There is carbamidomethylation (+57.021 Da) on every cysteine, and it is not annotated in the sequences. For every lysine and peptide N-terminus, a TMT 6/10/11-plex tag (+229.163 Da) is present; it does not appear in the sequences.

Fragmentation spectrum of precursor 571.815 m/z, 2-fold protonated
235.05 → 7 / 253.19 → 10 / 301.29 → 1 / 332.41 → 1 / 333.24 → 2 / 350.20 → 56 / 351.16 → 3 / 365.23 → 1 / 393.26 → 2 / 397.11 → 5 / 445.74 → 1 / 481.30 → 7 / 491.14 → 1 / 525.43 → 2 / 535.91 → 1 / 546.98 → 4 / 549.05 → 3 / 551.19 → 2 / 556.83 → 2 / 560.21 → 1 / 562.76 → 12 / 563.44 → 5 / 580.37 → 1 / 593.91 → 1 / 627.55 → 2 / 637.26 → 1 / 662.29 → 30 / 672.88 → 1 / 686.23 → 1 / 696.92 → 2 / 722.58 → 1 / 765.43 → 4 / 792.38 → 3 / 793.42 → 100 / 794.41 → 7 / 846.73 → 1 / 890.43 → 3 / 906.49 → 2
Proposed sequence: YVAVMPPH - secure, 99%
Mods: only the fixed ones
Theoretical neutral mass: 1141.6157 Da
Matched intensity: 85%
Neutral mass: 1141.615 Da
Peptide ends: one end was not made by the enzyme
Peak labels: 235.05: y2-H2O; 253.19: y2; 350.20: y3; 351.16: y3 13C; 393.26: b1; 481.30: y4; 562.76: parent-H2O^2; 563.44: b3; 662.29: b4; 765.43: a5; 793.42: b5; 794.41: b5 13C; 890.43: b6

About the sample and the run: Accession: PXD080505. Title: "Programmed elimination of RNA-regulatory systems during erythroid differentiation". Species listed for the study: Homo sapiens and Mus musculus. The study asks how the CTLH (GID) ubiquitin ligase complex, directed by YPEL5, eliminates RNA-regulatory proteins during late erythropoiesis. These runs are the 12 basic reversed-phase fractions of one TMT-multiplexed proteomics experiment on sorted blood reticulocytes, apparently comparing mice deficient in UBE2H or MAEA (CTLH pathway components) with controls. Sample details: material: sorted blood reticulocytes; method: TMT multiplexed, SPS-MS3 with FAIMS; fraction: BPRP fraction 08. Peptides were generated by digestion with trypsin. How were the ions fragmented? By CID. The fragment scans are low resolution (about ±0.5 m/z).